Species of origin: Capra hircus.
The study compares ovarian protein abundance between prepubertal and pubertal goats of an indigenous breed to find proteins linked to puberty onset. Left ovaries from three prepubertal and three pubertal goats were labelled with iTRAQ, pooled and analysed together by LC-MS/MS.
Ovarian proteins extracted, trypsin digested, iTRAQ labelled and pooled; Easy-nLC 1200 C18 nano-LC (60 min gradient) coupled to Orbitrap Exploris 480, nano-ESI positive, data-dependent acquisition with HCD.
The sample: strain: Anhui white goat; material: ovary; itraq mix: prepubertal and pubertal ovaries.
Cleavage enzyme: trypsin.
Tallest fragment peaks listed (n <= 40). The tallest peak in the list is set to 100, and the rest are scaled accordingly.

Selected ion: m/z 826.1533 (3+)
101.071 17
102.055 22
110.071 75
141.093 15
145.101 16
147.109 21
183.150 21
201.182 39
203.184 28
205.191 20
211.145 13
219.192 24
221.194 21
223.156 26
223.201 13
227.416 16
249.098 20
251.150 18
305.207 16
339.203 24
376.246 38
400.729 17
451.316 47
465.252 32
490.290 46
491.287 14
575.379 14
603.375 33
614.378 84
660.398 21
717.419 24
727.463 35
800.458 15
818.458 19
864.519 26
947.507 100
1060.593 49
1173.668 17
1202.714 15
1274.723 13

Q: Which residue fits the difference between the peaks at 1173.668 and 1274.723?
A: The residue mass of threonine (T) is 101.048, which matches the gap of 101.055.

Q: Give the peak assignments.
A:
451.316  y1
614.378  y2
727.463  y3
864.519  y4
1202.714  y7
376.246  b1
490.290  b2
603.375  b3
660.398  b4
717.419  b5
818.458  b6
947.507  b7
1060.593  b8
1173.668  b9
1274.723  b10
800.458  b6-H2O
575.379  a3
183.150  internal PL-CO
211.145  internal PL
223.156  internal HI-CO
251.150  internal HI
339.203  internal PLQ
101.071  imm Q
102.055  imm E
110.071  imm H

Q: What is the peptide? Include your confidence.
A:
#1 [iTRAQ8plex]-ANLGGTEILTPLQHIYK[iTRAQ8plex] 0.99

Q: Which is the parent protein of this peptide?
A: von Willebrand factor A domain-containing protein 5A (VWA5A, A0A452FAR3), residues 362 to 378.

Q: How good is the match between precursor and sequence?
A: m/z calculated: 826.1510. Resulting error: +2.8 ppm.